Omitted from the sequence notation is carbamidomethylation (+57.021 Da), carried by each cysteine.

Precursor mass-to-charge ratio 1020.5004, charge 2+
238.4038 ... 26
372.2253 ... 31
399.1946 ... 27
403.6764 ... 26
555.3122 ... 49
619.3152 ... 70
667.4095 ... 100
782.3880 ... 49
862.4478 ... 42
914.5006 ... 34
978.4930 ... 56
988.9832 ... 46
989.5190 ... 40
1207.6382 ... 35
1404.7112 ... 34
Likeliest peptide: VSGTTSNGETKPVYPVM[+15.9949]EK
Conf.: 60%
Alternative assignments: none
Observed mass: 2038.986 Da
Peaks accounted for: y5-CH4SO at 555.3122, y5 at 619.3152, y6 at 782.3880, y8-CH4SO at 914.5006, y8 at 978.4930, y10 at 1207.6382

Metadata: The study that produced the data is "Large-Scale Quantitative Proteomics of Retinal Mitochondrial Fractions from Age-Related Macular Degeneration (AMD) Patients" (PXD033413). The sample under study is from Homo sapiens. Sample details: material: retinal pigment epithelium, organelle-enriched fraction; clinical group: early AMD (Minnesota Grading System stage 2). Peptides were generated by digestion with trypsin. Mass spectrometer used: Orbitrap Fusion Lumos.